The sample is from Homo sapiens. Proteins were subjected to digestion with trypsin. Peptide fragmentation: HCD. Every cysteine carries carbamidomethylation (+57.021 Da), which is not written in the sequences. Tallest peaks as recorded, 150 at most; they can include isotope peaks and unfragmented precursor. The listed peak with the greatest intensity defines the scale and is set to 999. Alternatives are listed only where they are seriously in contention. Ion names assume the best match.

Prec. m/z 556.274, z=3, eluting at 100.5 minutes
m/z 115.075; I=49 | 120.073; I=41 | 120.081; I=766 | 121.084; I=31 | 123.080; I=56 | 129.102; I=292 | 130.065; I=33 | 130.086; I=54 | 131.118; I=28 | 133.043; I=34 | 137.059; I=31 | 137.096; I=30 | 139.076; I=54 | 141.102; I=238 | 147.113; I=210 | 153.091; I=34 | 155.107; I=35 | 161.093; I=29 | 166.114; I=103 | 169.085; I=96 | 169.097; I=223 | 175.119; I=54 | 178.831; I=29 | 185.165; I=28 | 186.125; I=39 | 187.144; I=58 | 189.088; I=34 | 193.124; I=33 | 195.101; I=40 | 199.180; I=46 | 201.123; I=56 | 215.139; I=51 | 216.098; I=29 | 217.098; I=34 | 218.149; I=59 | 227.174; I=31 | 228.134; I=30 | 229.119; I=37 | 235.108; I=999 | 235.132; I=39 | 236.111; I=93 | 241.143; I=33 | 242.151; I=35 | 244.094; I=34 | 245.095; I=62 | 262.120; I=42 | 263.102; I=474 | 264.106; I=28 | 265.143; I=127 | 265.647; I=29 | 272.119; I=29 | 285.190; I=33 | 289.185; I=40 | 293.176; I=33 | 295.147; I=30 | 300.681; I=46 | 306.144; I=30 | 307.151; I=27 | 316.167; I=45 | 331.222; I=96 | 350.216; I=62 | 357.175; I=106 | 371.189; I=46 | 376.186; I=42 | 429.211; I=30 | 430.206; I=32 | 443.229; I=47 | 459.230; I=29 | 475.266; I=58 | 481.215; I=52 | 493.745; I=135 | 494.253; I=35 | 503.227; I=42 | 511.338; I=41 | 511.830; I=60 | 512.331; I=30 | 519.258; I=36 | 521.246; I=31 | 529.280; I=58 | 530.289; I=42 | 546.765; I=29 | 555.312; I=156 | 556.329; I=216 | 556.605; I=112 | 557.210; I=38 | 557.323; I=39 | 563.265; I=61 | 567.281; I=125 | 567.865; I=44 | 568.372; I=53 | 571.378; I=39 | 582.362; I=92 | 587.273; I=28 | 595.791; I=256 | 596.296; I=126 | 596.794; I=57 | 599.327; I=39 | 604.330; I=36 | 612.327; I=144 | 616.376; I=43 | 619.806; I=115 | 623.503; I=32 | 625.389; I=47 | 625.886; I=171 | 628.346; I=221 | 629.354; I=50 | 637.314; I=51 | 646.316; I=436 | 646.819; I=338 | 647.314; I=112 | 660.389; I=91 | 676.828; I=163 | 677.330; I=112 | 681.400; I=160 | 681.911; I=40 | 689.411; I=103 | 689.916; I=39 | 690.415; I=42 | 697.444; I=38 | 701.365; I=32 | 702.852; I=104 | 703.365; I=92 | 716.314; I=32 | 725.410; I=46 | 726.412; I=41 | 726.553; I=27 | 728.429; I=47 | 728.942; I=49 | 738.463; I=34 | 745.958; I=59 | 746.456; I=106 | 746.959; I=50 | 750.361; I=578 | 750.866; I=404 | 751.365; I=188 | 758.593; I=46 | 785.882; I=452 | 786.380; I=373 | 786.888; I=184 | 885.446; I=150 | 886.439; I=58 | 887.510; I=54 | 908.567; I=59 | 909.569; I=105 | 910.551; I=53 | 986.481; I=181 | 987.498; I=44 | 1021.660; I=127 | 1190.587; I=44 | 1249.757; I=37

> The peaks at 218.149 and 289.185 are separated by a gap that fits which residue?
They sit 71.036 apart, and that matches alanine (A) (residue mass 71.037).

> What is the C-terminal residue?
Lysine, written K.

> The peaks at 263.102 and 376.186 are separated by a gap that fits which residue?
Taking the difference yields 113.084, in agreement with leucine or isoleucine (L/I), residue mass 113.084.

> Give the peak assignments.
147.11 is y1 +K; 218.15 is y2 +A; 289.19 is y3 +A; 475.27 is y4 +W; 612.33 is y5 +H; 725.41 is y6 +L; 885.45 is y7 +C; 443.23 is y7^2; 986.48 is y8 +T; 493.75 is y8^2; 567.28 is y9^2 +F; 1190.59 is y10 +G; 595.79 is y10^2; 646.32 is y11^2 +T; 702.85 is y12^2 +I; 263.10 is b2 +DF; 376.19 is b3 +I; 129.10 is y1-H2O; 130.09 is y1-NH3; 201.12 is y2-NH3; 587.27 is y10-NH3^2; 637.31 is y11-H2O^2; 245.10 is b2-H2O; 459.23 is b4-H2O; 235.11 is a2; 187.14 is int IT-CO; 215.14 is int IT; 306.14 is int TGF; 120.08 is immonium F; 133.04 is immonium C(cam); 121.08 is immonium F iso1; 236.11 is a2 iso1; 264.11 is b2 iso1; 596.30 is y10^2 iso1; 596.79 is y10^2 iso2; 646.82 is y11^2 iso1; 726.41 is y6 iso1

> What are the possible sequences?
DFITGFTCLHWAAK [99%]
Further peaks fit a co-eluting peptide: GKVPM[+15.9949]VVLQDILAVRPPQIK/4 at m/z 555.08, with 186.13 is b2; 285.19 is b3; 529.28 is b5; 582.36 is y5; 628.35 is b6; 738.46 is y6; 908.57 is y8; 1249.76 is y11